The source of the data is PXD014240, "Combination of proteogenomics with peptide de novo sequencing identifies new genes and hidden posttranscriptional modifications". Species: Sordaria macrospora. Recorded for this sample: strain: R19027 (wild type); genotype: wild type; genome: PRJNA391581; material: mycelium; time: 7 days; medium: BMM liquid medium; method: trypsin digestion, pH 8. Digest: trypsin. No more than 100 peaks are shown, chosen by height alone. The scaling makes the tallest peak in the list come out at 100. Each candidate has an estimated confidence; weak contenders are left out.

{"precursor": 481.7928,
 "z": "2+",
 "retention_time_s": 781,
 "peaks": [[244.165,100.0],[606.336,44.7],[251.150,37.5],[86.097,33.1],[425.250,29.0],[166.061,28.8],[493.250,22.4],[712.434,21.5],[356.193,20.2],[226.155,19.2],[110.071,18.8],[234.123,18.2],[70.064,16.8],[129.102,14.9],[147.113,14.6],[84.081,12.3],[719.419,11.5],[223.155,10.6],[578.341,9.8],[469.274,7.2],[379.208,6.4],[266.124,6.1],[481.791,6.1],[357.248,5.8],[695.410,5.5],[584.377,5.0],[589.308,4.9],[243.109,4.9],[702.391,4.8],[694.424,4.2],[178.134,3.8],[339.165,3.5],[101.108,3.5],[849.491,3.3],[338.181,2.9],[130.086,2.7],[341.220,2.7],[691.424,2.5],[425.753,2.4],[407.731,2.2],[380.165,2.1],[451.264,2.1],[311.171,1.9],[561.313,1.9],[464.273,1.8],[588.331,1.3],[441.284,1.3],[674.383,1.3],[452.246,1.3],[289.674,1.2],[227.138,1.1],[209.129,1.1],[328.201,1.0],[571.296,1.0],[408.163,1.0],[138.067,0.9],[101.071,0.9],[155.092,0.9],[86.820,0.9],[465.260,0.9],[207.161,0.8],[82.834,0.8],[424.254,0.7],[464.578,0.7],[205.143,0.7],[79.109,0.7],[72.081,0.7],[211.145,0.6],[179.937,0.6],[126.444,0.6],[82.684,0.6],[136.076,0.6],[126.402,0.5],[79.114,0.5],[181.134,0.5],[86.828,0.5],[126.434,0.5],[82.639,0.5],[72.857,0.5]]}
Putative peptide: IHQNLLPK [confident]
Molecular formula: C44H75N13O11; Error: +0.2 ppm; Share of listed intensity explained: 85%; Bonds covered: 7 of 7; Measured neutral mass: 961.571 Da; Cleavage: one end was not made by the enzyme
Fragment matches:
147.113	y1 +K
244.165	y2 +P
357.248	y3 +L
584.377	y5 +NL
712.434	y6 +Q
849.491	y7 +H
425.250	y7^2+
251.150	b2 +IH
379.208	b3 +Q
493.250	b4 +N
606.336	b5 +L
719.419	b6 +L
129.102	y1-18
130.086	y1-17
226.155	y2-18
227.138	y2-17
695.410	y6-17
588.331	b5-18
589.308	b5-17
702.391	b6-17
223.155	a2
465.260	a4
578.341	a5
691.424	a6
481.791	precursor^2+
211.145	int. LP
243.109	int. QN
266.124	int. HQ
341.220	int. NLL
356.193	int. QNL
380.165	int. HQN
469.274	int. QNLL
70.064	Imm-P
84.081	Imm-K-17
86.097	Imm-L/I
101.071	Imm-Q
101.108	Imm-K
110.071	Imm-H
425.753	y7^2+ isotope